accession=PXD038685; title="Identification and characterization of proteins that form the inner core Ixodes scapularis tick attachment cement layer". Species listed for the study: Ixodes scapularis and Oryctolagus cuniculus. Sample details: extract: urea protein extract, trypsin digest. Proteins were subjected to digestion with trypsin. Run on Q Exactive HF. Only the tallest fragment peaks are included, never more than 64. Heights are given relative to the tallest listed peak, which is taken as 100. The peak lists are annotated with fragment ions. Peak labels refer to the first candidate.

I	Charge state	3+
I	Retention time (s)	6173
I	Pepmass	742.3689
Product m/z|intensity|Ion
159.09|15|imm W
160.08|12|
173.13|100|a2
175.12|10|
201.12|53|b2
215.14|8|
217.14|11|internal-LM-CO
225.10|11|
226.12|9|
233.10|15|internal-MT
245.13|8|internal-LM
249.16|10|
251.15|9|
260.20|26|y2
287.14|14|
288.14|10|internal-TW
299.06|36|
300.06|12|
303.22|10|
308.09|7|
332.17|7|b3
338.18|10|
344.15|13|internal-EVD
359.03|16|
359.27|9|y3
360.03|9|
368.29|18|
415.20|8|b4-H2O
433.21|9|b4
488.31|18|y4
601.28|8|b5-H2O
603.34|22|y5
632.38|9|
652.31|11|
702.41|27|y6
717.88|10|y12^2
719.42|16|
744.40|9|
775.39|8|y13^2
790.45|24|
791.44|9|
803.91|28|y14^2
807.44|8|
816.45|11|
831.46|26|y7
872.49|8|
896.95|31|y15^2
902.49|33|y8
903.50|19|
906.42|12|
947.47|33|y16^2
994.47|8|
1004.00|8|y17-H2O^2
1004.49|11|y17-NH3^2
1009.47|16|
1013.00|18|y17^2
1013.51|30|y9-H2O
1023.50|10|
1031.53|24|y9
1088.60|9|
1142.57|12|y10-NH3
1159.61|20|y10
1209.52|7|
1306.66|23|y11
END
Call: SLMTWGDKFQEAEVDEVLK - very high
Modifications: none
Chemical formula: C99H153N23O33S
Monoisotopic mass: 2224.0722 Da
Precursor mass error: +5.7 ppm
Share of listed intensity explained: 64%
Bond coverage: 16 of 18
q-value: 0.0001
Observed mass: 2224.085 Da
Order not shown by the fragments: S1-L2, L18-K19